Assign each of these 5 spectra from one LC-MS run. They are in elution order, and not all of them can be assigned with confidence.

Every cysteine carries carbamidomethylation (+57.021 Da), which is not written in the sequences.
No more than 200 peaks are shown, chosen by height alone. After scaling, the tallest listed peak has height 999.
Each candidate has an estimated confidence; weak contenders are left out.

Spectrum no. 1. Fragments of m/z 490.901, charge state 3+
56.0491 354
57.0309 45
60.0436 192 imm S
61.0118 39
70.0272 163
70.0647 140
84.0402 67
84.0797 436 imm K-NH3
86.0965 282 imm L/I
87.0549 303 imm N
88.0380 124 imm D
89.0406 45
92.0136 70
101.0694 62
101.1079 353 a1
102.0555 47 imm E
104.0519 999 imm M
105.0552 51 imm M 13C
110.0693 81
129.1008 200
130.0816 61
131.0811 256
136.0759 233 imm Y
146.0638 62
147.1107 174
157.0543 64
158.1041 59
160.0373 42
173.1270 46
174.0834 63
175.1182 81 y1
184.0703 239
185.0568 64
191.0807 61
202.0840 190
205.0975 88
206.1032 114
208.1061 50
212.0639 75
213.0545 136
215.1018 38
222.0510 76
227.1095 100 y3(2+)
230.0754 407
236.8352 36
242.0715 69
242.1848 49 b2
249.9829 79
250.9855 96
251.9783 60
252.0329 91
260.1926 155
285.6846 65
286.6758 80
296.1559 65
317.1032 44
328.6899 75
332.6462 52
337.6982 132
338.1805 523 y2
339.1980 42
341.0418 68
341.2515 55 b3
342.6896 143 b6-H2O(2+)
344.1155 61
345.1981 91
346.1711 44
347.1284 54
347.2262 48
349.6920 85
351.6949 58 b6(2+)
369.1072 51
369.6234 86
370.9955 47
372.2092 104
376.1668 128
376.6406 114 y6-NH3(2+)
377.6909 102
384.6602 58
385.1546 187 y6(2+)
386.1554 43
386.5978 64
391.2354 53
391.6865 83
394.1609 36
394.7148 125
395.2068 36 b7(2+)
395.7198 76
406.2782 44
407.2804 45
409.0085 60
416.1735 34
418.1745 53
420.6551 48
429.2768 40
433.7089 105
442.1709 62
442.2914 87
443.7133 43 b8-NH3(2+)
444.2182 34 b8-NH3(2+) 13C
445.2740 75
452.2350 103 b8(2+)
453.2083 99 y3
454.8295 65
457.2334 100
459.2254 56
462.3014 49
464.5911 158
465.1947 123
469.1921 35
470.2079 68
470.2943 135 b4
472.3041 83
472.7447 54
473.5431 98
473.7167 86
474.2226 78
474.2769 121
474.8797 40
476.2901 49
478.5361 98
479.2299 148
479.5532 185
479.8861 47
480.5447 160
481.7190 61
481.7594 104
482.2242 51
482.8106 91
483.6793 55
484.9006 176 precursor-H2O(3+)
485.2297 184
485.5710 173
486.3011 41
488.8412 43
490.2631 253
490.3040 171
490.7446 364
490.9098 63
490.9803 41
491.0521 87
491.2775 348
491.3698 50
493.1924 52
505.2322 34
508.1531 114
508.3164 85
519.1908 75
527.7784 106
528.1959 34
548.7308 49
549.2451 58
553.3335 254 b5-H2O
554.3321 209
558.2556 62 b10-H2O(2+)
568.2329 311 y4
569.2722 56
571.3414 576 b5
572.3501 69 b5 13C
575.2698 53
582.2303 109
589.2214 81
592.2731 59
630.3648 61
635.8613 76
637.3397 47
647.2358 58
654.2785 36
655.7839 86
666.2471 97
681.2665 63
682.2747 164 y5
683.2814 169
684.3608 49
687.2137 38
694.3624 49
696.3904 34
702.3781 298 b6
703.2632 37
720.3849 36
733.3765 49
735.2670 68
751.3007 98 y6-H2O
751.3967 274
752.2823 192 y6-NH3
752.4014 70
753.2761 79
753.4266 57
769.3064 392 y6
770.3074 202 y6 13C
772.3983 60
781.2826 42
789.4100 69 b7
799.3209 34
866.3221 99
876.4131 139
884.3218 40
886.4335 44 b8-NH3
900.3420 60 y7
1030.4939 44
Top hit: KLVETMSNDDYR
ID confidence: 99%
Share of listed intensity explained: 35%
Protein: NADP-dependent oxidoreductase domain-containing protein (L484_022319, W9QJ44)
Location: 222-233
Neutral mass: 1469.681 Da

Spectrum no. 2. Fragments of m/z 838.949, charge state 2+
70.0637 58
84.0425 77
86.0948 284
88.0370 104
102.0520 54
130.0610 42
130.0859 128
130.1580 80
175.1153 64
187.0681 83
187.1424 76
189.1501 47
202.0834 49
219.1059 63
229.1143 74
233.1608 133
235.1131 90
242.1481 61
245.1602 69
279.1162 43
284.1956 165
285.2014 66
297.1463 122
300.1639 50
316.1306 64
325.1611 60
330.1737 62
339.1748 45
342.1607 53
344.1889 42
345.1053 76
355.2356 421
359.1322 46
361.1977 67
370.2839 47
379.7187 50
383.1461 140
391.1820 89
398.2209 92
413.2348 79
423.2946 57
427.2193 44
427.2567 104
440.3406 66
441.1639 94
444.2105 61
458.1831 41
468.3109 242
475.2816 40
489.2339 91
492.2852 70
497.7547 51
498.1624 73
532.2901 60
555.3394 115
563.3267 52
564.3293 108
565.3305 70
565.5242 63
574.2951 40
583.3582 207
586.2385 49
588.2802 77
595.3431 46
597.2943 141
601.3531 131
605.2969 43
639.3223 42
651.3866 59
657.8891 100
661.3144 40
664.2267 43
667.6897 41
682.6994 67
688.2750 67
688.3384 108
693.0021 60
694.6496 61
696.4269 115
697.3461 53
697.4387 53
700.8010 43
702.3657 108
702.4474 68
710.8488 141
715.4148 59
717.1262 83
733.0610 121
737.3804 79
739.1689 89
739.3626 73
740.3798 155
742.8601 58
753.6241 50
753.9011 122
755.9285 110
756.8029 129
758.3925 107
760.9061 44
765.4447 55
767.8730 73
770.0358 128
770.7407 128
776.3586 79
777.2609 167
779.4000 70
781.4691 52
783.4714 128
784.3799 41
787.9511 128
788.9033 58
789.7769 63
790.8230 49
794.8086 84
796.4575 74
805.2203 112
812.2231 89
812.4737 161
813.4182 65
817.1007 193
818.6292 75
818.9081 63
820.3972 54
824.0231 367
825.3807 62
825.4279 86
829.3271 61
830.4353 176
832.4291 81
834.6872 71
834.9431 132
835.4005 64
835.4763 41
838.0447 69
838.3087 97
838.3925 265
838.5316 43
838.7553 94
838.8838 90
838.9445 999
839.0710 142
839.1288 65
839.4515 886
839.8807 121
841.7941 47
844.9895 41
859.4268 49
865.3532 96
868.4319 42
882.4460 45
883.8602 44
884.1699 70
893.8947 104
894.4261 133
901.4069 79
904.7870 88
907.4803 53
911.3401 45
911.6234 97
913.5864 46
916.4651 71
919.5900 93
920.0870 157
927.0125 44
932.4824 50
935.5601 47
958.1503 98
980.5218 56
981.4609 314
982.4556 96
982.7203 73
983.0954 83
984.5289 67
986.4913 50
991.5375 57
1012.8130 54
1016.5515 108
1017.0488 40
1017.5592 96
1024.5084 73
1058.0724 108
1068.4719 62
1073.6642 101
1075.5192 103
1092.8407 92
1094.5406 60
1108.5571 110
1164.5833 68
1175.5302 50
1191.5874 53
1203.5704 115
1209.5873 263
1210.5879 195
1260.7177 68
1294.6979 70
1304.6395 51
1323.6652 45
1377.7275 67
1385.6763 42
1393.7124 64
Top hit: no reliable match
Neutral mass: 1675.883 Da

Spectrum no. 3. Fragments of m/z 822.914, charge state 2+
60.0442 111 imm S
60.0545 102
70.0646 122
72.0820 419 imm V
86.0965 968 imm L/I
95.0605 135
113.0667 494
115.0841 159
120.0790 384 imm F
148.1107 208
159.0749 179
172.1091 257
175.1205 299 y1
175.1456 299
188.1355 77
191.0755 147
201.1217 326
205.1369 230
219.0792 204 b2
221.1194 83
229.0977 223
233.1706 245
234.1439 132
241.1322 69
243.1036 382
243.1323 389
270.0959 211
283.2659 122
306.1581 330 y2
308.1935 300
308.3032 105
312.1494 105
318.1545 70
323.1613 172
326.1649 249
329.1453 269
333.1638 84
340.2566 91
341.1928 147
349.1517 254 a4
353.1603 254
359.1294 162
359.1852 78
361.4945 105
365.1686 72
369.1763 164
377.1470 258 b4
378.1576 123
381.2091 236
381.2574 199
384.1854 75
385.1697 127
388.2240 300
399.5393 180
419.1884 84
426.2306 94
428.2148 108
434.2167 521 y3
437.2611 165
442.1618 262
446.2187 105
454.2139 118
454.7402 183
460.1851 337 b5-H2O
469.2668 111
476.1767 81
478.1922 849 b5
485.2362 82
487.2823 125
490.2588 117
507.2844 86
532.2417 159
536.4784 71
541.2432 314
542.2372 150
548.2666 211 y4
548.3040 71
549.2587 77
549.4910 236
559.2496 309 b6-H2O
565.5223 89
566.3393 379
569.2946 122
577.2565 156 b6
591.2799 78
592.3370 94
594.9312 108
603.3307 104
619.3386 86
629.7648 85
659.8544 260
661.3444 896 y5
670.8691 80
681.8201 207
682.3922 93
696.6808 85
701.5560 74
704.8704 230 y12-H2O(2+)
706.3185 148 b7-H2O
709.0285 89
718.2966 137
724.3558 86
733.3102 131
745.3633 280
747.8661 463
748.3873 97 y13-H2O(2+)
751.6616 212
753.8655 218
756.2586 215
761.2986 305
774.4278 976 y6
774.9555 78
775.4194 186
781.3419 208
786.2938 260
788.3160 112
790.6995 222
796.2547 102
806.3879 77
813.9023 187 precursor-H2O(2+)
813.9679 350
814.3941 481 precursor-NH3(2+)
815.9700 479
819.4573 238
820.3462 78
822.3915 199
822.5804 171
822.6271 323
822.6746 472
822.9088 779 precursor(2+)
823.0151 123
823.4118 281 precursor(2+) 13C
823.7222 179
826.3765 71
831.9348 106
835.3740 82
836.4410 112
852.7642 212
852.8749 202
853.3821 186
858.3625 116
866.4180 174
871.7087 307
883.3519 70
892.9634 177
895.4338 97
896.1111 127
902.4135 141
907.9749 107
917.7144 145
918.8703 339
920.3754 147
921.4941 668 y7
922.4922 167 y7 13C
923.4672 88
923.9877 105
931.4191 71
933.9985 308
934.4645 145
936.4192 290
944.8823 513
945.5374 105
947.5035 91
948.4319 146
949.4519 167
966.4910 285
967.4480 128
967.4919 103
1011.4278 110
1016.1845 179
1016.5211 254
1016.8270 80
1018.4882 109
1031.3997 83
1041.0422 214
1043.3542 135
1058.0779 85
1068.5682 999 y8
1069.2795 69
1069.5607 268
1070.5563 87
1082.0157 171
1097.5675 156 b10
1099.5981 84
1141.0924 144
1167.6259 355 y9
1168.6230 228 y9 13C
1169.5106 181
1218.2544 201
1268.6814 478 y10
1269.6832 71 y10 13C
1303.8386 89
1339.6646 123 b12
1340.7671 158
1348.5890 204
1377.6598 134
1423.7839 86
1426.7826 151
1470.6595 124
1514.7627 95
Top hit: MSSATVFFILNQMR
ID confidence: 99%
Share of listed intensity explained: 32%
Neutral mass: 1643.813 Da

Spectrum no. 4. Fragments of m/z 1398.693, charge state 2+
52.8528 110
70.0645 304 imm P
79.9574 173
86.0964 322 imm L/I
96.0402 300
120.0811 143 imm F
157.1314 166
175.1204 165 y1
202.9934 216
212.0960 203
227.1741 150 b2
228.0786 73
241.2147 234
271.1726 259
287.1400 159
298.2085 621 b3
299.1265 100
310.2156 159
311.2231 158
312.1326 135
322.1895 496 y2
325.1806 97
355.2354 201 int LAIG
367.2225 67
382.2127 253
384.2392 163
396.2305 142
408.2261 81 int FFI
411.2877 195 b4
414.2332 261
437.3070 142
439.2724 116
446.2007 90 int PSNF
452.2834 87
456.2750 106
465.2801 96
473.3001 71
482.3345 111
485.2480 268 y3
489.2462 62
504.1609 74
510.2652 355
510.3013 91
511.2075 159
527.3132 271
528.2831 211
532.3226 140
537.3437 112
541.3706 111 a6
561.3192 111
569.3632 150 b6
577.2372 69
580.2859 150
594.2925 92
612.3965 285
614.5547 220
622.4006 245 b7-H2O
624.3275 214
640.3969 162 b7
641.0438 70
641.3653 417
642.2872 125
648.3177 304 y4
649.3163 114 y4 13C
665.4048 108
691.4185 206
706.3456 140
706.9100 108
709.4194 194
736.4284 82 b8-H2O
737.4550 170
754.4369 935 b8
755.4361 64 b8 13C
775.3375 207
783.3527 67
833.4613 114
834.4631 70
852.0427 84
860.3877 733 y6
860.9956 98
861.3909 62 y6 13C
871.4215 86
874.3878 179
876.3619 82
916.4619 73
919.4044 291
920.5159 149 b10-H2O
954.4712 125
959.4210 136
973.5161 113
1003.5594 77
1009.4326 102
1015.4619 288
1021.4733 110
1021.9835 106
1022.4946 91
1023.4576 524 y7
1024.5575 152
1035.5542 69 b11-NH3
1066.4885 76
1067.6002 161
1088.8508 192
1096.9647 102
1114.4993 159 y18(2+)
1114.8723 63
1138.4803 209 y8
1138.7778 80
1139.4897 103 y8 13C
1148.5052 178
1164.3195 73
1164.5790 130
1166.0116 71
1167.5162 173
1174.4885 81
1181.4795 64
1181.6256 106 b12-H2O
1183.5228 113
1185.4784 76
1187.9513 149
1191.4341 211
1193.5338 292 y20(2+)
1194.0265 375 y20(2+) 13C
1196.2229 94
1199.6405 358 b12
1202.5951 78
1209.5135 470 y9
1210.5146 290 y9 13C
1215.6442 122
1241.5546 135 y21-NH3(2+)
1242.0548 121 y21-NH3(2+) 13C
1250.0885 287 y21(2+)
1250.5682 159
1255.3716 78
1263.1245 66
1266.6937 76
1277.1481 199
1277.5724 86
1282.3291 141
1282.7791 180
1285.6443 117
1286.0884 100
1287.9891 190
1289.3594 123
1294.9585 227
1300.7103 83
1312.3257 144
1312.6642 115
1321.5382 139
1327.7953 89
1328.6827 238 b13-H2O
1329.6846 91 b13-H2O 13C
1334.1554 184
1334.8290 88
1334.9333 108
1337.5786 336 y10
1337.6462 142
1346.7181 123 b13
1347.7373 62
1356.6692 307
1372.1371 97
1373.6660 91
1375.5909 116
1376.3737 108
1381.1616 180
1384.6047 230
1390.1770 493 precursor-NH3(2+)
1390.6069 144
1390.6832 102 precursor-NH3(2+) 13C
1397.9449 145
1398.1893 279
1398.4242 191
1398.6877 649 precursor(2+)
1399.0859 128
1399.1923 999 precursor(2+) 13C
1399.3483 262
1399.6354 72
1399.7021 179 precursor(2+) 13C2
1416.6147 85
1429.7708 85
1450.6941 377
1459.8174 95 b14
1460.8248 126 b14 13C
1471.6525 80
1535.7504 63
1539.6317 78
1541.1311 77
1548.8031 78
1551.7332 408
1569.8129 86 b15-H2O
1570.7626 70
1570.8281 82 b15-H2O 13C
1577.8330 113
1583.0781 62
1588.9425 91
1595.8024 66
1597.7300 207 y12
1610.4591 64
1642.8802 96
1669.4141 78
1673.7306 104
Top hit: ILAIGTANPSNFFIQADYPDYYFR
ID confidence: 99%
Share of listed intensity explained: 40%
Protein: Stilbene synthase 4 (STS4, A0A1B2LQU7)
Location: 25-48
Neutral mass: 2795.371 Da

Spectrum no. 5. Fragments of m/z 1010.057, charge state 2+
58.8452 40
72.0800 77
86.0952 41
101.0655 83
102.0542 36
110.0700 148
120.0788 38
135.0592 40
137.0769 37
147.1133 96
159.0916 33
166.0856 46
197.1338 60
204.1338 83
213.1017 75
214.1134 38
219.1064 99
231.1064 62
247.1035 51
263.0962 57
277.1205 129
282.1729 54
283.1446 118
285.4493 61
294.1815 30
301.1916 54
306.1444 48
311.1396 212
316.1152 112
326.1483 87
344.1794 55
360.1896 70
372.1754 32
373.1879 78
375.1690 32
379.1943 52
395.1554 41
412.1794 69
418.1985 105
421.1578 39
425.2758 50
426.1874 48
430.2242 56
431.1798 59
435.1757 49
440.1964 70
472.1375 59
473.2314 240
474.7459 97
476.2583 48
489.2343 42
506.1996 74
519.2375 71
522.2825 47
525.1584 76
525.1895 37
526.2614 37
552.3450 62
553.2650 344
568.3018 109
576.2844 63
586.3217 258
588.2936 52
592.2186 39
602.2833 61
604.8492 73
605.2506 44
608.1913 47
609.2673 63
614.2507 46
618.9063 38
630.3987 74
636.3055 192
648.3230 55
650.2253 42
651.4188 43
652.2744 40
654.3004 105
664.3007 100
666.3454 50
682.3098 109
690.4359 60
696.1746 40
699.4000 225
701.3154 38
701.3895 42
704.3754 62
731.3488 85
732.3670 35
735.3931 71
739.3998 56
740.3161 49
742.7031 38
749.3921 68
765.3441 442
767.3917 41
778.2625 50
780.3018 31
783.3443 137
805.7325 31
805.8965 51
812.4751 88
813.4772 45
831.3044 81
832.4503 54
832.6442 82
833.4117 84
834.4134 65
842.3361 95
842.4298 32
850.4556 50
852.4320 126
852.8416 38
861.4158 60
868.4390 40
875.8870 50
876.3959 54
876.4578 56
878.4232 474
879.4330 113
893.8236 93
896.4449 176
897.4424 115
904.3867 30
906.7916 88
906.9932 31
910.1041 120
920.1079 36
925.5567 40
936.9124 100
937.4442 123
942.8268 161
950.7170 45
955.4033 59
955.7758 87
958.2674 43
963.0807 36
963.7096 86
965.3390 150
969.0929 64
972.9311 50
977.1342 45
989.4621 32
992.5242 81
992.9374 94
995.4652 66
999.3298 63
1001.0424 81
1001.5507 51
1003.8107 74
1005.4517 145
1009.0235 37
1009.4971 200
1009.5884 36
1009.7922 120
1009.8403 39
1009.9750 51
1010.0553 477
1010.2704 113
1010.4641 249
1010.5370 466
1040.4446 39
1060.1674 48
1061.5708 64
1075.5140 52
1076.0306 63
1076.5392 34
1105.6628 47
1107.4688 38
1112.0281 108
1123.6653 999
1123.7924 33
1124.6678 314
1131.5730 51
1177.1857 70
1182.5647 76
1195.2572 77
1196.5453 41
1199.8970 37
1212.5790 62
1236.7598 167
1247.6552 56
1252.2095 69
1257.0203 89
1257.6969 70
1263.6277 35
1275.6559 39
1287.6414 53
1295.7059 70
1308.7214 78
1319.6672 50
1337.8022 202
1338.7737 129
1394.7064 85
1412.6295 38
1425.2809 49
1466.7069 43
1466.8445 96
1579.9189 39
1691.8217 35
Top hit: unidentified
Neutral mass: 2018.099 Da

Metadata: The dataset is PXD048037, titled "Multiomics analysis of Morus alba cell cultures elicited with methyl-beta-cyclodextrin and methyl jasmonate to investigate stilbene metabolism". The biological source of the sample is Morus alba. Lyophilized cells washed, phenol protein extraction, methanol/ammonium acetate precipitation, trypsin digestion, C18 cleanup; Agilent 1290 UHPLC with AdvanceBio Peptide mapping column, 3-40% ACN gradient, 6550 iFunnel Q-TOF, Auto MS/MS top 20, label-free. The digest was prepared with trypsin. Acquired on 6550 iFunnel Q-TOF LC/MS with CID.